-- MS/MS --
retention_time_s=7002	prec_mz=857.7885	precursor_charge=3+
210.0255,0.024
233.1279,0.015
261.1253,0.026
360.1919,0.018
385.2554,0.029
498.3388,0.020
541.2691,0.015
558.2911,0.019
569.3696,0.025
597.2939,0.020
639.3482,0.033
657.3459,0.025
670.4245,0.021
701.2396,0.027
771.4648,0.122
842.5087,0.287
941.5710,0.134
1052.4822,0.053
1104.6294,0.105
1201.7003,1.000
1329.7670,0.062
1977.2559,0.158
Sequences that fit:
* TGNTALVGGSDPATGAPYVATTALPIR | 0.90
Modified residues: none
Elemental formula: C112H183N31O38
Monoisotopic mass: 2570.3340 Da
Matched intensity: 90%
Cleavages seen: 12 of 26
Neutral mass: 2570.344 Da
Residues whose order the peaks leave open: T1-L6, G8-T14, G15-A16, P25-R27
Annotated peaks: 1201.70: y11; 842.51: y8; 941.57: y9; 771.46: y7; 1104.63: y10; 1329.77: y13; 1052.48: b12-H2O; 639.35: b7-H2O; 385.26: y3; 261.13: internal PY; 657.35: b7; 569.37: y5; 670.42: y6; 498.34: y4; 558.29: b6; 360.19: internal PYV; 233.13: internal PY-CO; 541.27: b6-NH3

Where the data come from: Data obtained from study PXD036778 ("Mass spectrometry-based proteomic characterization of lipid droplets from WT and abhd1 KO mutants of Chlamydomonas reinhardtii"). The analysed material came from Chlamydomonas reinhardtii. Recorded for this sample: material: isolated lipid droplets; treatment: nitrogen starvation; genotype: abhd1-2 knockout. Digestion was done with trypsin. The measurements were made on Q Exactive HF.